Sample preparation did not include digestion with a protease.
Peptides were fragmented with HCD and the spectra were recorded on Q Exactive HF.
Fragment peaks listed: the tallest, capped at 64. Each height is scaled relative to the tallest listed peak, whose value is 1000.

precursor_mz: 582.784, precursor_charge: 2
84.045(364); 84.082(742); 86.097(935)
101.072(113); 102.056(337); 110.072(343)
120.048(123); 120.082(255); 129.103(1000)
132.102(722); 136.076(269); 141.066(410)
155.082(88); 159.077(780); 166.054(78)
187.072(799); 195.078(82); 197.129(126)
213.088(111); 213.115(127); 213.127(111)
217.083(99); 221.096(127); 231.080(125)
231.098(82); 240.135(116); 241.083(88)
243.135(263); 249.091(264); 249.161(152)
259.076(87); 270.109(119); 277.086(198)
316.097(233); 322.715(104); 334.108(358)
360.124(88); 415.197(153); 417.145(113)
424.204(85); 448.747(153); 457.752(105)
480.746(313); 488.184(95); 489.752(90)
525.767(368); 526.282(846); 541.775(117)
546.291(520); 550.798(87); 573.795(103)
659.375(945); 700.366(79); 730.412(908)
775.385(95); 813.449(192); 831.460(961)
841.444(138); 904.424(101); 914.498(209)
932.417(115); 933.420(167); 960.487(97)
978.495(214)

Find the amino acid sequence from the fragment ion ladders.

For the precursor at m/z 582.784 in charge state 2+, the neutral mass is 1163.553 Da.

We read the y series from the C-terminus, starting from water plus a proton (19.018):
y1 132.102: +113.084 = L/I
y ion 546.291: +414.189 = a stretch of undetermined residues
y ion 659.375: +113.084 = L/I
y ion 730.412: +71.037 = A
y ion 831.460: +101.048 = T
y ion 978.495: +147.035 = M(+15.99)
Step from the final y ion to the whole peptide (MH+): 186.07 = perhaps W, or A + D, or E + G (order unknown)

b ladder (N-terminus first), start = proton (1.007):
b ion 187.072: +186.065 = perhaps W, or A + D, or E + G (order unknown)
b ion 334.108: +147.036 = M(+15.99)
b ion 775.385: +441.277 = a stretch of undetermined residues
b ion 904.424: +129.039 = E
Subtracting water and the last b ion from MH+: 242.13 = perhaps E + L/I, or K + N (order unknown)

Between the cleavages of b 775.385 and y 546.291, by the precursor mass: 156.11 = R
Between the cleavages of b 904.424 and y 132.102, by the precursor mass: 129.04 = E

These singly charged ions give only part of the sequence: [186.065]M[Oxidation]TALREEL. Leu and Ile weigh the same, so both are written L.

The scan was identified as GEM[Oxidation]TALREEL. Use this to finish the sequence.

Gap 186.065 -> GE (186.064)
Total: 1163.549 Da calculated, 1163.553 Da from the precursor.

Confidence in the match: 0.99
Fragment annotation:
* 831.460 = y7
* 659.375 = y5
* 86.097 = imm. L/I
* 730.412 = y6
* 187.072 = b2
* 159.077 = a2
* 132.102 = y1
* 546.291 = y4
* 84.045 = imm. E-18
* 334.108 = b3
* 102.056 = imm. E
* 480.746 = y8-18^2+
* 249.091 = int(M[Oxidation]T)
* 243.135 = y2-18
* 316.097 = b3-18
* 978.495 = y8
* 914.498 = y8-64
* 277.086 = int(EM[Oxidation])
* 813.449 = y7-18
* 415.197 = int(REE)
* 221.096 = int(M[Oxidation]T-28)
* 231.080 = int(M[Oxidation]T-18)
* 270.109 = b3-64
* 417.145 = b4-18
* 457.752 = y8-64^2+
* 904.424 = b8
* 960.487 = y8-18
* 488.184 = b5-18
* 775.385 = b7
* 489.752 = y8^2+
* 259.076 = int(EM[Oxidation]-18)